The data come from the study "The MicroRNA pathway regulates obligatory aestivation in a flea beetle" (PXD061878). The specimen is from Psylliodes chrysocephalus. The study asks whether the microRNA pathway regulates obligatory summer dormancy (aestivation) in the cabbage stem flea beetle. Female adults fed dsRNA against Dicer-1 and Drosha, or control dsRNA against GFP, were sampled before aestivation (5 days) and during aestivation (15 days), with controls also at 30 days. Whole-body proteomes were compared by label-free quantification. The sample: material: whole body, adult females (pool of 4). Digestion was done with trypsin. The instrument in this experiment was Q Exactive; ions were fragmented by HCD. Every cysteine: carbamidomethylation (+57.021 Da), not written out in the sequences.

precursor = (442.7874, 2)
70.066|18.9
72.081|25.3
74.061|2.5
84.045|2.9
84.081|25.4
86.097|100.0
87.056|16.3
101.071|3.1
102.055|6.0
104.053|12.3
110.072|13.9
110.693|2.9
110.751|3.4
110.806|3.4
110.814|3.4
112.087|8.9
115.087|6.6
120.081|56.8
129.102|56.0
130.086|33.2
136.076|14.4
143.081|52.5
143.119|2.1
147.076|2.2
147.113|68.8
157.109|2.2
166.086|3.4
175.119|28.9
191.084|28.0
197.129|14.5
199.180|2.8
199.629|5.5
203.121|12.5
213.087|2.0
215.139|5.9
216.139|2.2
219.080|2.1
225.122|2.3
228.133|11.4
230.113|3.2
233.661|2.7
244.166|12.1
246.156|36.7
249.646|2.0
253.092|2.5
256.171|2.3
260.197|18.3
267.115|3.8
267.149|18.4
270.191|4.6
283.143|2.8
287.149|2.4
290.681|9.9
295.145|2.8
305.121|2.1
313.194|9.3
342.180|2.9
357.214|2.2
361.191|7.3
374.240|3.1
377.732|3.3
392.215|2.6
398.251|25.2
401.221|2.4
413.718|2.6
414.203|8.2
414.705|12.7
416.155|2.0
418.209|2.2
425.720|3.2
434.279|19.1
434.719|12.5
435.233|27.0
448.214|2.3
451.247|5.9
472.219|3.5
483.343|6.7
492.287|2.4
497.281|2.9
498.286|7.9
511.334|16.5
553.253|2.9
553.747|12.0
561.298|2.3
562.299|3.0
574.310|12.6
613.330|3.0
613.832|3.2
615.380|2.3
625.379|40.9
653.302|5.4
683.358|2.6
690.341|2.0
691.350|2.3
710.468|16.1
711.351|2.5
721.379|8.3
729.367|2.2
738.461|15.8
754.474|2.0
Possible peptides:
- RIQINIK [0.95]
Modified residues: none | Chemical formula: C39H73N13O10 | Error: -0.1 ppm | Cleavages seen: 5 of 6 | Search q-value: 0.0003 | Neutral mass: 883.560 Da | Residues whose order the peaks leave open: R1-I2
Fragment annotation: 147.113: y1, 260.197: y2, 374.240: y3, 244.166: y4++, 615.380: y5, 270.191: b2, 398.251: b3, 511.334: b4, 256.171: b4++, 625.379: b5, 313.194: b5++, 738.461: b6, 129.102: y1-H2O, 130.086: y1-NH3, 357.214: y3-NH3, 483.343: a4, 710.468: a6, 434.279: parent-NH3++, 84.045: imm. Q-NH3, 84.081: imm. K-NH3, 86.097: imm. L/I, 87.056: imm. N, 101.071: imm. Q, 112.087: imm. R-NH3